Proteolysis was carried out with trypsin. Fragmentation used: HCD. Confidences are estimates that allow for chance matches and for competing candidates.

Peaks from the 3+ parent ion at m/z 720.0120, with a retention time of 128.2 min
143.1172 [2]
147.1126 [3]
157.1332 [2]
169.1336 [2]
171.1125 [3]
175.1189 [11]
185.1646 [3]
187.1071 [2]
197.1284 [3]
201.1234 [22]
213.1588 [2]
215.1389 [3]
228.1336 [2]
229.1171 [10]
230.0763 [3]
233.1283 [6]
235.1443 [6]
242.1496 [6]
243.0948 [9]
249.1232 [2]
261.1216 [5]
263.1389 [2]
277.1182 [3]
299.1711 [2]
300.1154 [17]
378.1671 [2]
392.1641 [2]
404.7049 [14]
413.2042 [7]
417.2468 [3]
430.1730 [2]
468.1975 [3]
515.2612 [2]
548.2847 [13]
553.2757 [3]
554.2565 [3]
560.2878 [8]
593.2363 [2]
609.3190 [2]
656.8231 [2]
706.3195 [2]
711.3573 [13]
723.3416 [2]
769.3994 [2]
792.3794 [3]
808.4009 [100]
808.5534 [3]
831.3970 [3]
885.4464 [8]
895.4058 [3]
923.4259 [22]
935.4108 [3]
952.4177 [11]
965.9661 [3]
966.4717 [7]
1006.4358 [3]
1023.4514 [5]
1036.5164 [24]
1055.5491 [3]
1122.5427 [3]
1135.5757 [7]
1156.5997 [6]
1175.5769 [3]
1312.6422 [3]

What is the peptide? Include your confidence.
1) LQGNFYNDAVIDPYMLER [near certain, 99%]

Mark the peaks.
y1 +R	175.1189
y3 +LE	417.2468
y4 +M	548.2847
y5 +Y	711.3573
y6 +P	808.4009
y6^2	404.7049
y7 +D	923.4259
y8 +I	1036.5164
y9 +V	1135.5757
b2 +LQ	242.1496
b3 +G	299.1711
b5 +NF	560.2878
b6 +Y	723.3416
b8 +ND	952.4177
b9 +A	1023.4514
b6-NH3	706.3195
b9-NH3	1006.4358
internal-AV-CO	143.1172
internal-AV	171.1125
internal-VI-CO	185.1646
internal-ID-CO	201.1234
internal-VI	213.1588
internal-ID	229.1171
internal-ND	230.0763
internal-PY-CO	233.1283
internal-PY	261.1216
internal-PYM	392.1641

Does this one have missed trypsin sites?
The peptide contains none.